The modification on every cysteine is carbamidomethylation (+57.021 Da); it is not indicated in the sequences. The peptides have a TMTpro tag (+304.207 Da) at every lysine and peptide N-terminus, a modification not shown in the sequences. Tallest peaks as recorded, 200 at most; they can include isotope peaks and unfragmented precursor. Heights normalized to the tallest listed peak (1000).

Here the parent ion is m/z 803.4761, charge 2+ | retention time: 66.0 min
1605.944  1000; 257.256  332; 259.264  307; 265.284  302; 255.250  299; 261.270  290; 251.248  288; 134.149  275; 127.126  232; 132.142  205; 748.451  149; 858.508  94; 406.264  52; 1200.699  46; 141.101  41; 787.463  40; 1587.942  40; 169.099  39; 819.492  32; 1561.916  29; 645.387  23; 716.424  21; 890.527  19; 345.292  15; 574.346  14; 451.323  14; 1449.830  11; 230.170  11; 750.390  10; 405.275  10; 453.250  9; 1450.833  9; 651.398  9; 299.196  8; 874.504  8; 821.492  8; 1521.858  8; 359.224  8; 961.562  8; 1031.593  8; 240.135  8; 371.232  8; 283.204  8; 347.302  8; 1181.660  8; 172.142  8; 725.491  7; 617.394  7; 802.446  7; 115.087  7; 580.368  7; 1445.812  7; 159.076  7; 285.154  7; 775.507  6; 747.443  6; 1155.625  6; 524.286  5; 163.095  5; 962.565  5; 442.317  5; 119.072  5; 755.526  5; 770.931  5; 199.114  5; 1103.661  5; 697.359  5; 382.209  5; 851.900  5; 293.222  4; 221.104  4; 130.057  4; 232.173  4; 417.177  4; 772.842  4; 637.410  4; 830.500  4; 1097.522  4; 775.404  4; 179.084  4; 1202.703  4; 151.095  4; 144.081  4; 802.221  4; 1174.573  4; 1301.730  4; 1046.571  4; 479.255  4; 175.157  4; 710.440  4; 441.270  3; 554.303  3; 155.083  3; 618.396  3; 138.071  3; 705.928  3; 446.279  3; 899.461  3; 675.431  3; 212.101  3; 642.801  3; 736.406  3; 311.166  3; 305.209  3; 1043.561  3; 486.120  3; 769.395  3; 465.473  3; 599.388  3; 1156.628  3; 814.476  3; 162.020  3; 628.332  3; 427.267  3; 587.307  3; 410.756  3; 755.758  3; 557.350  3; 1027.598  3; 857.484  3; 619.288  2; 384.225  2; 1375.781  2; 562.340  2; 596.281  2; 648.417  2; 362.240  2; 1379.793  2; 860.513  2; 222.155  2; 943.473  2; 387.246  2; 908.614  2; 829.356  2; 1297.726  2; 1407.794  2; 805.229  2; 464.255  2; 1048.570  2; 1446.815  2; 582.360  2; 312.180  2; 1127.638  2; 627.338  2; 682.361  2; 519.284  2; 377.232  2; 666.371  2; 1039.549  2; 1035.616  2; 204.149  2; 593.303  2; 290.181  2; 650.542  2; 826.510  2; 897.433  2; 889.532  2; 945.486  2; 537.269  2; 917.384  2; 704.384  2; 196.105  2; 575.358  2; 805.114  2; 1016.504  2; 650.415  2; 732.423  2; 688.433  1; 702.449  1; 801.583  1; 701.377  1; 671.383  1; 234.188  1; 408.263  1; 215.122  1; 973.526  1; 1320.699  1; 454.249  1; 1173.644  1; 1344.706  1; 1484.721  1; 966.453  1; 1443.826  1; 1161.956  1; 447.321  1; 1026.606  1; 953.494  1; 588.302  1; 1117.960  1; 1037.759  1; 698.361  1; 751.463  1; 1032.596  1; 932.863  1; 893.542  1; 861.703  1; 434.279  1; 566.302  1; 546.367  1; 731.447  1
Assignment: TPAAAAAPAEK
Reliability: 90%
Monoisotopic mass: 1604.9383 Da | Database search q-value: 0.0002 | Precursor neutral mass: 1604.938 Da | Stretches of unproven order: P2-A3
What each peak is: parent (1605.94), reporter ion (134.15), reporter ion (127.13), reporter ion (132.14), y4 (748.45), b7 (858.51), b1 (406.26), y10 (1200.70), b6 (787.46), y5 (819.49), b4 (645.39), b5 (716.42), y6 (890.53), b3 (574.35), y1 (451.32), y3 (651.40), y7 (961.56), a4 (617.39), y2 (580.37), b10 (1155.63), y7 13C (962.57), a7 (830.50), a4 13C (618.40), b10 13C (1156.63), a10 (1127.64), a5 (688.43), b9 (1026.61), a3 (546.37)

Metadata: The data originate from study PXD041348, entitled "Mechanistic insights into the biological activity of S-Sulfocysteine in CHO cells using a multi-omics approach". The sample is from Cricetulus griseus. Sample details: run type: fraction series; strain: CHO-K1 GS; material: cells; extract: tryptic peptides, high pH reversed-phase fraction; fraction: fraction 2. The protease used was trypsin. The mass spectrometer used for acquisition was timsTOF Pro.